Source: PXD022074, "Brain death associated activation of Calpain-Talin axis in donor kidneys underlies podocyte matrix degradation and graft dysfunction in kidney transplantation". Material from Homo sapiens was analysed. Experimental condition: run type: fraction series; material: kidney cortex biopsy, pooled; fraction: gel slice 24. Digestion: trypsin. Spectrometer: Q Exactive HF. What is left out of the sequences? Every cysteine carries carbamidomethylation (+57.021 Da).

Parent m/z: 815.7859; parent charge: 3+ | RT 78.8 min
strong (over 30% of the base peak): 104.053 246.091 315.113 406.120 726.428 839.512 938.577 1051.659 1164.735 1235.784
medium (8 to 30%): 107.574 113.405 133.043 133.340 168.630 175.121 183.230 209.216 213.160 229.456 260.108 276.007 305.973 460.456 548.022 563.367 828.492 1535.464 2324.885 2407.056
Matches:
1. MNCVLATYGSIALIVLYFKLR: 0.99
Modifications: only the fixed ones | Calculated monoisotopic mass: 2444.3324 Da | Precursor mass error: +1.4 ppm | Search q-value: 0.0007 | Source protein: ATP synthase F(0) complex subunit k, mitochondrial (ATP5MK, Q96IX5) | Position in protein: 28-48 | Taxon: Homo sapiens | Observed mass: 2444.336 Da
Peak identities:
175.121  y(1)
563.367  y(4)
726.428  y(5)
839.512  y(6)
938.577  y(7)
1051.659  y(8)
1164.735  y(9)
1235.784  y(10)
828.492  y(14)²⁺
246.091  b(2)
406.120  b(3)
213.160  int(VL)
260.108  int(CV)
104.053  imm(M)
133.043  imm(C(cam))